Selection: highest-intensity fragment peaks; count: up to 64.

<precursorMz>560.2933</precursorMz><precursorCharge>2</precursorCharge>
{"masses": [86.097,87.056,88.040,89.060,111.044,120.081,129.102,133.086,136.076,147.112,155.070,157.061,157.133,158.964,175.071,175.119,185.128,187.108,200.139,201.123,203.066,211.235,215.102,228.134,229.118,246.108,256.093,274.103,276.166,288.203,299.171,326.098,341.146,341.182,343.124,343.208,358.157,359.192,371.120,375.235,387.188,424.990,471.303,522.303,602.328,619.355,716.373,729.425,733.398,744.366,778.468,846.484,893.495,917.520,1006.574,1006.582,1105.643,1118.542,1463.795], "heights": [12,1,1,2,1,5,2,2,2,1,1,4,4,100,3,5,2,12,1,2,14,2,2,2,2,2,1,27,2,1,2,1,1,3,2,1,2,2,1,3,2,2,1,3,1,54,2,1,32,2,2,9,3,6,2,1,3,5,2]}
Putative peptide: SDALNPFSIR
Confidence: 0.99
Modifications: none
Chemical formula: C49H78N14O16
Explained intensity: 54%
Bond coverage: 8 of 9
Protein: Peptide/opine/nickel ABC uptake transporter, substrate-binding protein (NCAV_0776, A0A2K5AQR5)
Protein positions: 110-119
Protein's organism: Candidatus Nitrosocaldus
Precursor neutral mass: 1118.572 Da
Termini: one end was not made by the enzyme
Marked peaks: immonium L/I = 86.097, immonium N = 87.056, immonium D = 88.040, immonium F = 120.081, int AL-CO = 157.133, a(2) = 175.071, y(1) = 175.119, int AL = 185.128, int LN-CO = 200.139, int SI = 201.123, b(2) = 203.066, int LN = 228.134, a(3) = 246.108, b(3)-H2O = 256.093, b(3) = 274.103, y(2) = 288.203, int ALN = 299.171, a(4) = 359.192, y(3) = 375.235, b(4) = 387.188, y(4) = 522.303, y(5)-NH3 = 602.328, y(5) = 619.355, y(6)-NH3 = 716.373, y(6) = 733.398, y(7) = 846.484, y(8) = 917.520

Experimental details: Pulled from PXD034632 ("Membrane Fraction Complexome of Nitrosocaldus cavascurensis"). The sample material stems from Candidatus Nitrosocaldus cavascurensis. Cleavage enzyme: trypsin. The instrument in this experiment was Q Exactive HF. Fragments with a clear isotope pattern were recalculated as singly charged ions.